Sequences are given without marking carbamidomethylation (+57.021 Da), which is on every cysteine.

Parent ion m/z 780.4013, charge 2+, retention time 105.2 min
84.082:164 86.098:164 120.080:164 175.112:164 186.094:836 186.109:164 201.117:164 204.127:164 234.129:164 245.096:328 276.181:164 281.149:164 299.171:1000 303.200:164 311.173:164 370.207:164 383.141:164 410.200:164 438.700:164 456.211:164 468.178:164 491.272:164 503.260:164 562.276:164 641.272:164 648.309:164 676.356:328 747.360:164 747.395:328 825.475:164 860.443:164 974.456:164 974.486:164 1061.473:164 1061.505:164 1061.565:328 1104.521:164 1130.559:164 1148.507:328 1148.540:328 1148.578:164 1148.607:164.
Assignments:
  175.112 y1
  491.272 y4
  562.276 y5
  676.356 y6
  747.360 y7
  860.443 y8
  974.486 y9
  1061.505 y10
  1148.578 y11
  186.094 b2
  299.171 b3
  1130.559 y11-H2O
  281.149 b3-H2O
  370.207 int(IANA)
  86.098 imm(L/I)
Leading candidate: ANLISSNIANANTTR (confidence 99%)
Calculated mass: 1558.8063 Da | Mass error: -11.7 ppm | Bonds covered: 11 of 14 | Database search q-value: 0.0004 | Stretches of unproven order: A1-N2, N12-T14

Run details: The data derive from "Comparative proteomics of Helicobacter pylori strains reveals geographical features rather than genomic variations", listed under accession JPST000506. Recorded for this sample: organism: Helicobacter pylori. The proteins had been digested by trypsin.